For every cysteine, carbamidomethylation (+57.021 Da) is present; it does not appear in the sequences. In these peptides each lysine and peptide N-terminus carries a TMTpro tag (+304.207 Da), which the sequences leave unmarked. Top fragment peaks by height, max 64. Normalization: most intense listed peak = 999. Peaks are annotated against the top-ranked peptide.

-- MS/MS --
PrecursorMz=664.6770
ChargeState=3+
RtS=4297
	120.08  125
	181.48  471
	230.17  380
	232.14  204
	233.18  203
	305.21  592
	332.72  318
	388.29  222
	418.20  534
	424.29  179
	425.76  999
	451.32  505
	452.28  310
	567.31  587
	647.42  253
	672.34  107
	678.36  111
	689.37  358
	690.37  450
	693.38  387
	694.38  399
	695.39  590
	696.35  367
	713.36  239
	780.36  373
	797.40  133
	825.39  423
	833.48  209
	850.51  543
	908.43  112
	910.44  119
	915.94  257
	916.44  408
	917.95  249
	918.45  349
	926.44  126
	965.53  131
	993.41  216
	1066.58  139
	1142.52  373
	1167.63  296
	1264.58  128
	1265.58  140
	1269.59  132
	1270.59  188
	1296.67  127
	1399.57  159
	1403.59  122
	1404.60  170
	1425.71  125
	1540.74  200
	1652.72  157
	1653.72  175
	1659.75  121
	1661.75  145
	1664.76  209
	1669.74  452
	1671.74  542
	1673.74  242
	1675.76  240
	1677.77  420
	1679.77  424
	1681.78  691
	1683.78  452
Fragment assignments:
m/z 451.32: y1 +K
m/z 332.72: y3^2+ +GR
m/z 850.51: y5 +GE
m/z 425.76: y5^2+
m/z 965.53: y6 +N(+0.98)
m/z 1066.58: y7 +T
m/z 1167.63: y8 +T
m/z 1296.67: y9 +E
m/z 1425.71: y10 +E
m/z 713.36: y10^2+
m/z 1540.74: y11 +D
m/z 452.28: b1 +F
m/z 567.31: b2 +D
m/z 696.35: b3 +E
m/z 825.39: b4 +E
m/z 926.44: b5 +T
m/z 1142.52: b7 +TN(+0.98)
m/z 647.42: y3-NH3
m/z 833.48: y5-NH3
m/z 908.43: b5-H2O
m/z 424.29: a1
m/z 797.40: a4
m/z 120.08: imm(F)
m/z 305.21: tag ion
Assignment: FDEETTN(+0.98)GEGRK
Confidence: confident, 99%
Alternative assignments: nothing close
Modified residues: deamidation on N7 | Molecular formula: C72[13C]14H136N18[15N]4O31 | Mass error: -0.1 ppm | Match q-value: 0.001 | Protein match: Tropomodulin-2 (Tmod2, Q9JKK7) | Organism: Mus musculus | Residues whose order the peaks leave open: G8-E9, G10-R11

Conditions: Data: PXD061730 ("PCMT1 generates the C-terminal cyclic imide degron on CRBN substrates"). The study covers Homo sapiens and Mus musculus. Conditions of this sample: run type: fraction series; material: hippocampus; tmt channels: wild type and Crbn knockout mice (4 each); fraction: 7. Proteolysis: trypsin. The fragmentation method was HCD, and the measurements were made on Orbitrap Eclipse.